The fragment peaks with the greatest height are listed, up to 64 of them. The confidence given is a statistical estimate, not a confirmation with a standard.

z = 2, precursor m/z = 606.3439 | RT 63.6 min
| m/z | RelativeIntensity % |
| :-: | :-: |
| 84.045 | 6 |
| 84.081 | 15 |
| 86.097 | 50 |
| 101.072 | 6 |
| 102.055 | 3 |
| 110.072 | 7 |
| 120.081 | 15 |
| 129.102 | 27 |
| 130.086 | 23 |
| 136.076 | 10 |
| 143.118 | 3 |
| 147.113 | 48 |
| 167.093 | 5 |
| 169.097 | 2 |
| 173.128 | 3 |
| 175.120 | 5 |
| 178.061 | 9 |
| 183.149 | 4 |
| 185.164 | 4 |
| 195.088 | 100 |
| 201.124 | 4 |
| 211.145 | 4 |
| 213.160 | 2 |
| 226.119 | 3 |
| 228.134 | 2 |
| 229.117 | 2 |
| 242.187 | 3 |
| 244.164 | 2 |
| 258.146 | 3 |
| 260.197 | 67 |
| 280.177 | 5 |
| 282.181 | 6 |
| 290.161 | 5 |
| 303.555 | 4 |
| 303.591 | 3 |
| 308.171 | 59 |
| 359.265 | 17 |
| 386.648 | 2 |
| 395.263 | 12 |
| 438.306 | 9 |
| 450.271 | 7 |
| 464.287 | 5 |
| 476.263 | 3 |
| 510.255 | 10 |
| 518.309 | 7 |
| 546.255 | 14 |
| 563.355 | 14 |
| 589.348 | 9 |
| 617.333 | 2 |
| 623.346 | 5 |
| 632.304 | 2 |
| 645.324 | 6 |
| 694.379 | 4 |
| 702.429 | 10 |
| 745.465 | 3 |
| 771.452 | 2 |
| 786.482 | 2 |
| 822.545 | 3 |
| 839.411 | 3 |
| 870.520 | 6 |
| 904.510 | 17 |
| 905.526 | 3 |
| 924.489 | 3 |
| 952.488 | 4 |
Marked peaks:
y1 147.113
y2 260.197
y3 359.265
y4 510.255
y5 623.346
y6 694.379
y8 904.510
b2 195.088
b3 308.171
b5 518.309
b6 589.348
b7 702.429
b9 952.488
y1-H2O 129.102
y1-NH3 130.086
y2-H2O 242.187
b3-H2O 290.161
a2 167.093
a3 280.177
int IP-CO 183.149
int VL-CO 185.164
int IP 211.145
int VL 213.160
int PLA 282.181
int IPLA 395.263
int PLALC(+47.98) 546.255
int PLALC(+47.98)V 645.324
Imm-K-NH3 84.081
Imm-L/I 86.097
Imm-H 110.072
Proposed peptides: {"GHIPLALC(+47.98)VLK": 0.90}
Mods: trioxidation on C8 | Calculated mass: 1210.6744 Da | Precursor mass error: -0.9 ppm | Matched intensity: 78% | Bond coverage: 8 of 10 | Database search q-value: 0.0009 | Protein match: Acyl-CoA synthetase short-chain family member 3, mitochondrial (ACSS3, A7MB45) | Residues: 594-604 | Species: Bos taurus | Neutral mass: 1210.673 Da | Residues the ladder does not order: G1-H2, P4-L5

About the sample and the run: Sample species: Bos taurus. Sample details: strain: German Holstein; material: kidney cortex and medulla; medium: total mixed ration, 15% crude protein. Enzymatic digestion was performed using trypsin. The peptides were measured on Q Exactive HF.